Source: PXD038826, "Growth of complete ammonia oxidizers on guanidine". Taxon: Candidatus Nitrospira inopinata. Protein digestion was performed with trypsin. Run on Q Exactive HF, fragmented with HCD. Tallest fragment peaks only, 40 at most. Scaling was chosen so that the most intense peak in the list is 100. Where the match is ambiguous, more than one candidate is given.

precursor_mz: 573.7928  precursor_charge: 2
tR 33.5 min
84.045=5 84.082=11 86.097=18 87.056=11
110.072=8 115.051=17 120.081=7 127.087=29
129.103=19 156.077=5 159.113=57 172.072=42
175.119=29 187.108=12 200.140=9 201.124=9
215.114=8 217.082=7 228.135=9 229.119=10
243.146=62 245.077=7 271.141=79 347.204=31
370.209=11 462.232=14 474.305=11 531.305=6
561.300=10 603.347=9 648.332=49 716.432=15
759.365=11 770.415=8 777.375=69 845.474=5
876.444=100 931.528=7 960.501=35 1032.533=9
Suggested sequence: (carb)-AGVVESVDATR
Est. probability: 0.90
PTMs: carbamylation on the N-terminus; Theoretical neutral mass: 1145.5677 Da; Precursor error: +2.9 ppm; Intensity explained: 74%; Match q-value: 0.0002; From protein: DNA-directed RNA polymerase subunit beta (rpoB, A0A0S4KTQ2); Protein positions: 728-738; Taxon: Candidatus Nitrospira; Stretches of unproven order: A9-T10
Marked peaks:
175.12: y1+
347.20: y3+
462.23: y4+
561.30: y5+
648.33: y6+
777.38: y7+
876.44: y8+
1032.53: y10+
115.05: b1+
172.07: b2+
271.14: b3+
370.21: b4+
759.37: y7-H2O+
87.06: a1+
243.15: a3+
159.11: int SV-CO
187.11: int SV
201.12: int VE-CO
217.08: int ES
229.12: int VE
84.05: imm. E-H2O